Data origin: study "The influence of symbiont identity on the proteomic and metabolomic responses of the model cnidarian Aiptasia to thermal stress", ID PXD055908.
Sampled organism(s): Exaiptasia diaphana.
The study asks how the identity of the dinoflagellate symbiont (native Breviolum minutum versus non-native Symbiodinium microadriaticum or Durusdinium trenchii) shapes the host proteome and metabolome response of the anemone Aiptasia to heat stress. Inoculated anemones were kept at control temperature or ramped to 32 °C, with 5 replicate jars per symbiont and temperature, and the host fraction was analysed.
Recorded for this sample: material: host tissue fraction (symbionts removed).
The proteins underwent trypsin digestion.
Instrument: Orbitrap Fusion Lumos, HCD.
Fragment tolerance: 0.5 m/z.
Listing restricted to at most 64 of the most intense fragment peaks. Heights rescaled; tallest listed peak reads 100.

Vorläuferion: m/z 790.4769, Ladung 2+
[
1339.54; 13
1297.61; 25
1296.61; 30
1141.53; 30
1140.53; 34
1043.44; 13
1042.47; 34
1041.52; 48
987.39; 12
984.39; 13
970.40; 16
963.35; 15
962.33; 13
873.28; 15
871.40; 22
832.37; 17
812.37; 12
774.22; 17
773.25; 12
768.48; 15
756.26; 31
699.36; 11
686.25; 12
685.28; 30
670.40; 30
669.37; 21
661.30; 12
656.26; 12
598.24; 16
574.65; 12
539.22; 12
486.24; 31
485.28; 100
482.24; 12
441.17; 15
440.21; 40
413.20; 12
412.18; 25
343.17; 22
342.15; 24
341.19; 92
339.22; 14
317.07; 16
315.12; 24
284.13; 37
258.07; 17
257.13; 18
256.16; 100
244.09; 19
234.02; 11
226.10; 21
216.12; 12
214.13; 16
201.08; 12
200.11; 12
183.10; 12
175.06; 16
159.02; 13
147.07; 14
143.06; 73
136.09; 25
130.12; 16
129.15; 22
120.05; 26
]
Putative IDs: {"[+57.0215]-LLGVVGTDVALPQLK": "fair"}
Neutral mass: 1578.939 Da
Identified fragments: a1 at 143.06, y1 at 147.07, a2 at 256.16, b2 at 284.13, b3 at 341.19, a4 at 412.18, b4 at 440.21, b4 isotope at 441.17, y4 at 485.28, y4 isotope at 486.24, b5 at 539.22, y5 at 598.24, y6 at 669.37, y7 at 768.48, b8 at 812.37, y9 at 984.39, y10 at 1041.52, y10 isotope at 1042.47, y11 at 1140.53, y11 isotope at 1141.53, y13 at 1296.61, y13 isotope at 1297.61